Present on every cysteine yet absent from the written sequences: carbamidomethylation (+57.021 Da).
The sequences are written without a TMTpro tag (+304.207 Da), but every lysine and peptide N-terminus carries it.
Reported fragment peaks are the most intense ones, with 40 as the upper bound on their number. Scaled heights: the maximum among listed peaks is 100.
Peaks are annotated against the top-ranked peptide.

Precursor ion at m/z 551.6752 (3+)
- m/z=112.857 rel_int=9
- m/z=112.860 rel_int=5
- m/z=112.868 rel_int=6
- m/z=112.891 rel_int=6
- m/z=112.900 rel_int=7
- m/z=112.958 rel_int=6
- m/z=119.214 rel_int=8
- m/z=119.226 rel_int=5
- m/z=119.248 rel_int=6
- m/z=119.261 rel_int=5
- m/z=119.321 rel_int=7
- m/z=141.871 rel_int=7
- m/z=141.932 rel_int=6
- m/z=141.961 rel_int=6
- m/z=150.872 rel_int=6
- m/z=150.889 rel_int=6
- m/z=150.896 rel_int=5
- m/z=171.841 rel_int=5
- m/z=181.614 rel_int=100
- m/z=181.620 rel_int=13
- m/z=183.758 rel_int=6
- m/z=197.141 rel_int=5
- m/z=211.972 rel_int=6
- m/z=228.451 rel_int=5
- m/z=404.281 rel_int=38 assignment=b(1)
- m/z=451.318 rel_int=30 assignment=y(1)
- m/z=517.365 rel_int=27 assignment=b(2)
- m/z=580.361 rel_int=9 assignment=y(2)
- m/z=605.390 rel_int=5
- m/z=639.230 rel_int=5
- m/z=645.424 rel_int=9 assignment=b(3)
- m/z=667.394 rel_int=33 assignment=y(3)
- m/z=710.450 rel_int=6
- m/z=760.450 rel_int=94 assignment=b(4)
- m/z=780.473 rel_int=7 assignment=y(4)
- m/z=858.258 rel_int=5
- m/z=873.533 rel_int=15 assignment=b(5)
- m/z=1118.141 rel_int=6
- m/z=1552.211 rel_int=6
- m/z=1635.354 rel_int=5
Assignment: VLQDLLSEK (confident, 99%)
PTMs: only the fixed ones
Formula: C62[13C]14H131N13[15N]4O22
Calculated mass: 1652.0006 Da
Explained intensity: 48%
Bond coverage: 8 of 8
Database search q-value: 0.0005
Protein match: TBC1 domain family member 2A (TBC1D2, Q9BYX2)
Organism: Homo sapiens

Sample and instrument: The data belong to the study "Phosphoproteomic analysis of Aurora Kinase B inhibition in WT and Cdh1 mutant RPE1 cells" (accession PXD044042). Source species: Homo sapiens. Sample conditions: strain: RPE1; material: cells; tmt mix: wild type and Cdh1 mutant, barasertib and untreated. The protease here was trypsin. Setup: Orbitrap Eclipse, HCD.